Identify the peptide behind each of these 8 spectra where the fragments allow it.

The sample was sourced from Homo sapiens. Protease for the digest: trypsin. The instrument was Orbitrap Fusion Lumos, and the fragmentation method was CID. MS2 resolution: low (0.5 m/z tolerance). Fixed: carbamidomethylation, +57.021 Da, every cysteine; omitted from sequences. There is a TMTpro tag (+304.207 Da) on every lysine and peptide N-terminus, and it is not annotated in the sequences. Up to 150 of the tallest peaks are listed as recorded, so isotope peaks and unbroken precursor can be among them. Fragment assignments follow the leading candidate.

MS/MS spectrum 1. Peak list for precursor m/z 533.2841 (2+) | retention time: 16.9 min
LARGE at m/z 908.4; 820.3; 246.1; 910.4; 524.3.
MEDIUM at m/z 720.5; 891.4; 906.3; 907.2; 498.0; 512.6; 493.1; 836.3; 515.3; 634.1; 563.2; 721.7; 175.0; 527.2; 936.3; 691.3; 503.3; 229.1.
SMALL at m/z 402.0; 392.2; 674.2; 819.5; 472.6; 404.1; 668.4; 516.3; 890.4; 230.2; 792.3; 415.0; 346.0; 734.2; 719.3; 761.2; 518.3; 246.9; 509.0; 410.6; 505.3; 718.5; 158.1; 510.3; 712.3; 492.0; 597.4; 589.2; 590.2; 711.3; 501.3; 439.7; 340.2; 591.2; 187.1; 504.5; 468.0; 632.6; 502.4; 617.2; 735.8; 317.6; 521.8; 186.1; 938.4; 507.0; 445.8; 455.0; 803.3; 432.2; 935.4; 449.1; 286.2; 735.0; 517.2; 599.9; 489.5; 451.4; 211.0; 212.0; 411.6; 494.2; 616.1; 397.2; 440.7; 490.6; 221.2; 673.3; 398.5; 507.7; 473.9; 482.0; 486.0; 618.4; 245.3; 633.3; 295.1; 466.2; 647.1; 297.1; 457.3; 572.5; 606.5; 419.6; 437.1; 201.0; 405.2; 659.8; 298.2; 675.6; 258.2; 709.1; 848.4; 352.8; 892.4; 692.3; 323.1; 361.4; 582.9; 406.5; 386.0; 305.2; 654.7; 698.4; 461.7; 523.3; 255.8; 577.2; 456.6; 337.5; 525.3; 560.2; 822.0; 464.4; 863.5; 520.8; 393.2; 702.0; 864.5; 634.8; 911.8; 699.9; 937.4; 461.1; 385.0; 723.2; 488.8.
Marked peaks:
| m/z | ion |
|---|---|
| 820.3 | b6 |
| 246.1 | y2 |
| 524.3 | p-H2O++ |
| 891.4 | b7 |
| 563.2 | b3 |
| 175.0 | y1 |
| 691.3 | b5 |
| 503.3 | y5 |
| 229.1 | y2-NH3 |
| 392.2 | b1 |
| 792.3 | a6 |
| 415.0 | y4-NH3 |
| 158.1 | y1-NH3 |
| 504.5 | y5 13C |
| 892.4 | b7 13C |
| 692.3 | b5 13C |
| 393.2 | b1 13C |
Leading candidate: SGNAGEAR
Confidence: 90%
Alternative assignments: none in contention

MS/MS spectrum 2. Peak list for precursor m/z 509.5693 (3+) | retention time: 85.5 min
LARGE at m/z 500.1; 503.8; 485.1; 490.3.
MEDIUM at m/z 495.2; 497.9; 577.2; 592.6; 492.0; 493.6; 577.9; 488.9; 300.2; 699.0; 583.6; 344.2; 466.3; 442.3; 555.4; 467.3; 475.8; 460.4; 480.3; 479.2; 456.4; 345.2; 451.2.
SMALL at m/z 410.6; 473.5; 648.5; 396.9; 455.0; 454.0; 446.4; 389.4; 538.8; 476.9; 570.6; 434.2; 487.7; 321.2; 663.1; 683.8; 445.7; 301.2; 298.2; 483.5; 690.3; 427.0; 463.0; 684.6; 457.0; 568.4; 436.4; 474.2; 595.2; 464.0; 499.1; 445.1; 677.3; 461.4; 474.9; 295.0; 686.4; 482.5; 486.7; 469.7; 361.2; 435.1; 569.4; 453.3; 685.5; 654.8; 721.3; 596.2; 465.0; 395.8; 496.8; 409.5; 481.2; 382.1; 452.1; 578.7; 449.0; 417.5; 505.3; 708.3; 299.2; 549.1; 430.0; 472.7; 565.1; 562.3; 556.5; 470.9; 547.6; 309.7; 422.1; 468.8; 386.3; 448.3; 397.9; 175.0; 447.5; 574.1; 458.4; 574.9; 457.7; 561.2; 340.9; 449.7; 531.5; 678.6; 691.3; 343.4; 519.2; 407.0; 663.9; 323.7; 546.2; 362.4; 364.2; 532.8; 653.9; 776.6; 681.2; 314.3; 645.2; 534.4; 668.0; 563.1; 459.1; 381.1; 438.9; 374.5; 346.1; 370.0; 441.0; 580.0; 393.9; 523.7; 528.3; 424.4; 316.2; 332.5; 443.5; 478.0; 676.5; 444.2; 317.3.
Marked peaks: nothing assigned
Leading candidate: no peptide assigned

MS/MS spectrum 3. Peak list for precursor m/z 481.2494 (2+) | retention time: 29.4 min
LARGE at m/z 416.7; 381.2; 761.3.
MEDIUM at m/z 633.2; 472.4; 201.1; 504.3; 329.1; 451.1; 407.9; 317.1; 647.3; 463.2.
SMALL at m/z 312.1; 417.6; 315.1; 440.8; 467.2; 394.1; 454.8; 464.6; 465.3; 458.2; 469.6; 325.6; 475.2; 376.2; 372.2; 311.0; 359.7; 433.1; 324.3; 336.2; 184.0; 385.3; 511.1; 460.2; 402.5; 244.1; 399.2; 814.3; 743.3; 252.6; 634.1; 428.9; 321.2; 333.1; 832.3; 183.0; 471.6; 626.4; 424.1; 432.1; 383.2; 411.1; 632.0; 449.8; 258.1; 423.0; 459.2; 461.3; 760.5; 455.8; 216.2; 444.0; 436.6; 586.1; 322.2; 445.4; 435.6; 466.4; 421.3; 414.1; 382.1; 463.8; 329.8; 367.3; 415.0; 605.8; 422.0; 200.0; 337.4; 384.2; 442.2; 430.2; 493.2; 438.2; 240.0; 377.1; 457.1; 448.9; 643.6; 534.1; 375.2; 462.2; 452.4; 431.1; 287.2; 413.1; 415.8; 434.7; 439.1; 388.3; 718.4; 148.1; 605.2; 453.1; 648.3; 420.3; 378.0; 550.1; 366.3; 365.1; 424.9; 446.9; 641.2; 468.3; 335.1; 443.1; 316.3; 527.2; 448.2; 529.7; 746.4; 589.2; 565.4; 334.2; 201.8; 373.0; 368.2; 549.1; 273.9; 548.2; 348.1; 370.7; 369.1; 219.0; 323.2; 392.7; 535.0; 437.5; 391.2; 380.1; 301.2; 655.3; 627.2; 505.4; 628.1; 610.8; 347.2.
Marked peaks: nothing assigned
Leading candidate: unknown

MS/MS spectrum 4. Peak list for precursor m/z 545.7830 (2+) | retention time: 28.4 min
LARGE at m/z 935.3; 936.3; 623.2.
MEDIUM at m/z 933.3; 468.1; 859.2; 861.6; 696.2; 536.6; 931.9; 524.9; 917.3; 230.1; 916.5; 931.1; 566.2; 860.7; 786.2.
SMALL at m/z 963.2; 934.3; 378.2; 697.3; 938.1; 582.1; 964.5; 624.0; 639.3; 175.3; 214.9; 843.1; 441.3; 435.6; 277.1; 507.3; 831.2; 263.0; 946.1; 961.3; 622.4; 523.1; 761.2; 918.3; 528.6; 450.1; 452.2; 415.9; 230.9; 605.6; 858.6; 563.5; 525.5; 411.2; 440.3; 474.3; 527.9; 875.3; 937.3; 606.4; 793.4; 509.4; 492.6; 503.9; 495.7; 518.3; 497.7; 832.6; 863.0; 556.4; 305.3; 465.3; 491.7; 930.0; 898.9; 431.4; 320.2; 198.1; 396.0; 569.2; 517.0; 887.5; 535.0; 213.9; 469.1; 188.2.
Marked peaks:
| m/z | ion |
|---|---|
| 623.2 | y7 |
| 468.1 | b1 |
| 859.2 | b6 |
| 696.2 | b5 |
| 536.6 | p-H2O++ |
| 524.9 | b2 |
| 916.5 | b7 |
| 566.2 | y6 |
| 378.2 | y3-NH3 |
| 697.3 | b5 13C |
| 582.1 | b3 |
| 624.0 | y7 13C |
| 639.3 | b4 |
| 214.9 | y2-NH3 |
| 507.3 | b2-H2O |
| 831.2 | a6 |
| 469.1 | b1 13C |
Leading candidate: YGGGGYGR
Confidence: 95%
Alternative assignments: none in contention

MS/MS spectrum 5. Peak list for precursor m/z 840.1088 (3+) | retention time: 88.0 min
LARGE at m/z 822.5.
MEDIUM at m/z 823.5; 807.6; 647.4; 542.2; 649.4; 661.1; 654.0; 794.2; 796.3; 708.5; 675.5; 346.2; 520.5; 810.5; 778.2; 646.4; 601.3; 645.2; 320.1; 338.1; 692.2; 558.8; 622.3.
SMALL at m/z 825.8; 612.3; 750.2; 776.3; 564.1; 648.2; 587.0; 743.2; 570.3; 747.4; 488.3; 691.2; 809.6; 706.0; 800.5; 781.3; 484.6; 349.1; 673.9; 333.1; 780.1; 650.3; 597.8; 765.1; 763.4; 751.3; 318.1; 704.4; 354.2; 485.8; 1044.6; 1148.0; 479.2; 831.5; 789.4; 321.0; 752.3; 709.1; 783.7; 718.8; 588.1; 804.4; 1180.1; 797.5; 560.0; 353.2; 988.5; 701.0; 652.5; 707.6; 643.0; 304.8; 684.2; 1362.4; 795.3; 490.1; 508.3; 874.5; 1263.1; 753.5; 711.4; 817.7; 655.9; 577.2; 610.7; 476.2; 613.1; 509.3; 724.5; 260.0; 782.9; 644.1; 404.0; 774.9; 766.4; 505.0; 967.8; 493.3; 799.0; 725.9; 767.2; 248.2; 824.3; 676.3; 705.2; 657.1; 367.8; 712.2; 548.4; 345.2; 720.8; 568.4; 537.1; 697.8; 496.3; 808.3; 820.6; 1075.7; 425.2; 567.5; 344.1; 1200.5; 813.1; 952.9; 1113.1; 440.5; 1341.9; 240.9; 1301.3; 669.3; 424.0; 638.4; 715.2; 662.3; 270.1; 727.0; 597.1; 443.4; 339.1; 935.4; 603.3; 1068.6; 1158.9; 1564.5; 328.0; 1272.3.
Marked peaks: nothing assigned
Leading candidate: none found

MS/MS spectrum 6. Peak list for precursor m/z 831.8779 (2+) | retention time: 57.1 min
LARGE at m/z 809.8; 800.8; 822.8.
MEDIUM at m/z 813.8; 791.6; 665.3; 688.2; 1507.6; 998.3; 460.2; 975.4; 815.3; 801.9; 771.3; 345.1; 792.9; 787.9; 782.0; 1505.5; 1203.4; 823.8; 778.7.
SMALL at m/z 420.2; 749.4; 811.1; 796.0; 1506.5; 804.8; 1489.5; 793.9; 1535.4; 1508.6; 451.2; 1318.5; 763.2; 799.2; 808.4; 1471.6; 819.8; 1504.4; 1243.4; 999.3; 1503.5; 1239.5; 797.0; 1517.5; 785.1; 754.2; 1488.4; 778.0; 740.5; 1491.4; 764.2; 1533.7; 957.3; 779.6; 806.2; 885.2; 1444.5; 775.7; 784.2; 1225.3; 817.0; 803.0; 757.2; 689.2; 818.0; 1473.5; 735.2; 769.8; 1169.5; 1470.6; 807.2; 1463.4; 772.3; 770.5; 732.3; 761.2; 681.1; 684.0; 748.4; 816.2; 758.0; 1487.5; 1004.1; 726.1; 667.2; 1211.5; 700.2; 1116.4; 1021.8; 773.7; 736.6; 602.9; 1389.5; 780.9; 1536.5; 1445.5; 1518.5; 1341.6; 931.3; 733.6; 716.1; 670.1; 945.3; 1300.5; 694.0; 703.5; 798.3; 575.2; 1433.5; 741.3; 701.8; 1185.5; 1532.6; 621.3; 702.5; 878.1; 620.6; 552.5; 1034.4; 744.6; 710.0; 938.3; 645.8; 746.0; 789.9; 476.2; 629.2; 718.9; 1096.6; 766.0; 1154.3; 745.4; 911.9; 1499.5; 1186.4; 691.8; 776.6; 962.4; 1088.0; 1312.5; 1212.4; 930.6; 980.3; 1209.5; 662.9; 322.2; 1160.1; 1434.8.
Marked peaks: nothing assigned
Leading candidate: no confident match

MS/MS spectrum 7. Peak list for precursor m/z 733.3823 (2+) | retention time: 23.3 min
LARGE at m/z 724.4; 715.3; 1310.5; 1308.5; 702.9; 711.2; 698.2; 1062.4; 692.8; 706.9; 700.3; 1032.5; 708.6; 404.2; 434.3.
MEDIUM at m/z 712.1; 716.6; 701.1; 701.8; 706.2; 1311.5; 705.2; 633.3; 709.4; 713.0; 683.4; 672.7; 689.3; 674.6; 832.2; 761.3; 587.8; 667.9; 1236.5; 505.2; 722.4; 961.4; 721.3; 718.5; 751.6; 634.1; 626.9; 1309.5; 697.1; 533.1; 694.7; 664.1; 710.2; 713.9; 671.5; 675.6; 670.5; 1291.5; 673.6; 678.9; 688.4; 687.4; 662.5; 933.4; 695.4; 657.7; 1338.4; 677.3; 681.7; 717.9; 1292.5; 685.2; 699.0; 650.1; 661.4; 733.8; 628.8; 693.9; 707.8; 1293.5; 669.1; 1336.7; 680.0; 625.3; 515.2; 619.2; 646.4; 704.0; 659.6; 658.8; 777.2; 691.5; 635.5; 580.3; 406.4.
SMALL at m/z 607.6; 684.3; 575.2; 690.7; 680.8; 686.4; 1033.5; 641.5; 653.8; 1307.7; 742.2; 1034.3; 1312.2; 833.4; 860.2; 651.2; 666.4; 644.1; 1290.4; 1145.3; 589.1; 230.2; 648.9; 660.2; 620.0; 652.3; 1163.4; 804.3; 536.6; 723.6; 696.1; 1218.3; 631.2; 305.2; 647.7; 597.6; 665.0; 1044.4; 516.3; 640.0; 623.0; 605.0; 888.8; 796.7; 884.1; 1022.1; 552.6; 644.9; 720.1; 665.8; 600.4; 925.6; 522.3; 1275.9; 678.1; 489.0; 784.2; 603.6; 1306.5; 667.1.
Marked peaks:
| m/z | ion |
|---|---|
| 724.4 | p-H2O++ |
| 1062.4 | b7 |
| 1032.5 | y9 |
| 404.2 | y3 |
| 434.3 | b1 |
| 705.2 | y6 |
| 633.3 | b3 |
| 832.2 | b5 |
| 761.3 | b4 |
| 505.2 | b2 |
| 961.4 | y8 |
| 533.1 | y4 |
| 1291.5 | b9 |
| 688.4 | y6-NH3 |
| 933.4 | b6 |
| 1292.5 | b9 13C |
| 515.2 | y4-H2O |
| 1033.5 | y9 13C |
Leading candidate: EAQQATETQR
Confidence: 95%
Alternative assignments: none in contention

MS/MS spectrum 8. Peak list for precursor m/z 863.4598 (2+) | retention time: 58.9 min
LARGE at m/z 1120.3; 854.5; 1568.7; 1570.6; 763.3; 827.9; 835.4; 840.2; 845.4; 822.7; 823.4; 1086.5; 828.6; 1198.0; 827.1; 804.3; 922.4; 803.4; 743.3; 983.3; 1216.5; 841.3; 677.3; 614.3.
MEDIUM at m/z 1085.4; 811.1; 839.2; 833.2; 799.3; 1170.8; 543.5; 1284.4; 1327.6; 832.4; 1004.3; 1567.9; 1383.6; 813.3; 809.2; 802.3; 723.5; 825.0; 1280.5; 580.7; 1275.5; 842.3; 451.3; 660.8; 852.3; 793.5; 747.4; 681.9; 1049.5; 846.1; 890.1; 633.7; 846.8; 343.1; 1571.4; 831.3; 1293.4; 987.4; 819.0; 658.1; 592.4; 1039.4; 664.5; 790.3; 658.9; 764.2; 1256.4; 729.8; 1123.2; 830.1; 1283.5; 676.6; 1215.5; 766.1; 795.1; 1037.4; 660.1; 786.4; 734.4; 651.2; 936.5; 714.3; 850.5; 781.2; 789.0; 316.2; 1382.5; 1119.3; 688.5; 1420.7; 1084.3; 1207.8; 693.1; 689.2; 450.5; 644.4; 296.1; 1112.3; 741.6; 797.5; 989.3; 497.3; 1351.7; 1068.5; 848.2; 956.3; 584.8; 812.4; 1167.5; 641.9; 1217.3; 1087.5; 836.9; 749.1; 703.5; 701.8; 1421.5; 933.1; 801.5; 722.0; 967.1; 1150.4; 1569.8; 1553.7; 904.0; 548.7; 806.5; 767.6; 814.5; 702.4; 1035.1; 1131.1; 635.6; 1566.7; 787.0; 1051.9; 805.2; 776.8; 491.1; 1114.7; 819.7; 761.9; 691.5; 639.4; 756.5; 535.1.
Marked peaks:
| m/z | ion |
|---|---|
| 854.5 | p-H2O++ |
| 804.3 | b4 |
| 922.4 | y8 |
| 1280.5 | b8 |
| 793.5 | y7 |
| 1037.4 | y9 |
| 786.4 | b4-H2O |
| 1420.7 | b10-H2O |
| 1351.7 | b9 |
| 1167.5 | b7 |
| 805.2 | b4 13C |
Leading candidate: QQQDEAYLASLR
Confidence: 30%
Alternative assignments: none in contention